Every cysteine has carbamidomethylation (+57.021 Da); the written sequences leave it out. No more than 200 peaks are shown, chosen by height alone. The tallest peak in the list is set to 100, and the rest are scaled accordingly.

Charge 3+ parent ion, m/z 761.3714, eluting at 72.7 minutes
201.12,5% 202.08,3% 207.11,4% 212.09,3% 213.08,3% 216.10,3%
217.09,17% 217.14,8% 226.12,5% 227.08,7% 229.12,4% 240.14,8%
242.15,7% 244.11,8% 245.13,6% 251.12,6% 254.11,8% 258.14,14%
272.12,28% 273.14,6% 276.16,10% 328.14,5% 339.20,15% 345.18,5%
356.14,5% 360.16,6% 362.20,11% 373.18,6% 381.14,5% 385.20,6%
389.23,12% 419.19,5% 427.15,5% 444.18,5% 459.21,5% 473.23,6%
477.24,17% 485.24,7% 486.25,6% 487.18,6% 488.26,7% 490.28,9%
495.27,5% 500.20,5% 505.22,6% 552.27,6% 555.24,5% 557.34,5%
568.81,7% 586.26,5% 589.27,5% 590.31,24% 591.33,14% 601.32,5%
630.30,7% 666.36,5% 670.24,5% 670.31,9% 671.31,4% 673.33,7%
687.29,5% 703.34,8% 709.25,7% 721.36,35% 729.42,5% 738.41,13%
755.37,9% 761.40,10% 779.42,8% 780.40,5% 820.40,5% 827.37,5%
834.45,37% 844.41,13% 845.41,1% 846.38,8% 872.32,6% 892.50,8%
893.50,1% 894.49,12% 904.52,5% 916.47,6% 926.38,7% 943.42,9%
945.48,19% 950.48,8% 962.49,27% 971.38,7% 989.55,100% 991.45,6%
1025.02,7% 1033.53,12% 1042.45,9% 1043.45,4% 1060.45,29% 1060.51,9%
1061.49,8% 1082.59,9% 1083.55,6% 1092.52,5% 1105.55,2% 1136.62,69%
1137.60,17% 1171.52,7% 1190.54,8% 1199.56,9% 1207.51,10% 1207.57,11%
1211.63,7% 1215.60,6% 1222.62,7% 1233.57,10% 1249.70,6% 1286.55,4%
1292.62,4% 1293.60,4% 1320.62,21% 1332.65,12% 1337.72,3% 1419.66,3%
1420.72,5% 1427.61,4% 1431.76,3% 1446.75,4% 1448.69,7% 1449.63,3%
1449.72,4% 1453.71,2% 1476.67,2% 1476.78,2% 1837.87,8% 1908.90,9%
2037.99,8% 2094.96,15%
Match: DTGNSTNRVDFLQLMIDSQK
Certainty: 0.99
Other candidates: none
Molecular formula: C95H156N28O35S | Explained intensity: 26% | Backbone bonds with an ion: 10 of 19 | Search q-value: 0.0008 | Order not fixed by the main ion series: D1-T2, G3-R8, F11-L12, S18-K20
Fragment ions:
834.45,y7
721.36,y6
1060.45,b10
962.49,y8
590.31,y5
1320.62,b12
945.48,y8-NH3
477.24,y4
258.14,y2-NH3
1033.53,y18++
362.20,y3
1042.45,b10-H2O
755.37,precursor-H2O+++
846.38,b8
703.34,y6-H2O
1448.69,b13
1025.02,y18-NH3++
360.16,internal MID
473.23,b9++
345.18,y3-NH3
1043.45,b10-H2O isotope

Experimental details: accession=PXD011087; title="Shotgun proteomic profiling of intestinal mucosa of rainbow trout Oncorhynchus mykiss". Sample source (organism): Oncorhynchus mykiss. Sample conditions: material: posterior intestinal mucosa; treatment: Yersinia ruckeri biotype 2 (A7959-11) bath exposure; time: 3 days post exposure; extract: FASP tryptic digest. Protein digestion was performed with trypsin. The instrument used was TripleTOF 5600.